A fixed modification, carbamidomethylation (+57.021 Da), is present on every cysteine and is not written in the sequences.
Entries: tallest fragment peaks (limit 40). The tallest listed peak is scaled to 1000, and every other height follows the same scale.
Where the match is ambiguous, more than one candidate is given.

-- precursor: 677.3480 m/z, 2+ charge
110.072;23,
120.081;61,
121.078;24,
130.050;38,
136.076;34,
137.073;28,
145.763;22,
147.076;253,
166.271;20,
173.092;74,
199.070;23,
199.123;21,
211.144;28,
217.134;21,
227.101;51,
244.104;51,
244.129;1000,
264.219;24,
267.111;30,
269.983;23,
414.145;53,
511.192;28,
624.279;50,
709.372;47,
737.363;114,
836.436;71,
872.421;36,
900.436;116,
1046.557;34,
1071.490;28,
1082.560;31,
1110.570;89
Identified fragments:
244.129 → y(2)
147.076 → y(1)
900.436 → b(7)
737.363 → b(6)
1110.570 → b(9)
414.145 → b(3)
227.101 → y(2)-NH3
624.279 → b(5)
709.372 → a(6)
130.050 → y(1)-NH3
136.076 → imm Y
267.111 → internal EH
211.144 → internal PL
511.192 → b(4)
110.072 → imm H
ID: M[Oxidation]EHPLLYPLPQ [0.99]
Modified residues: oxidation on M1
Molecular formula: C63H96N14O17S
Error: +1.2 ppm

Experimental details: Sample origin: Physcomitrium patens. Proteins were cut into peptides with trypsin. Fragmentation: HCD; instrument: Q Exactive.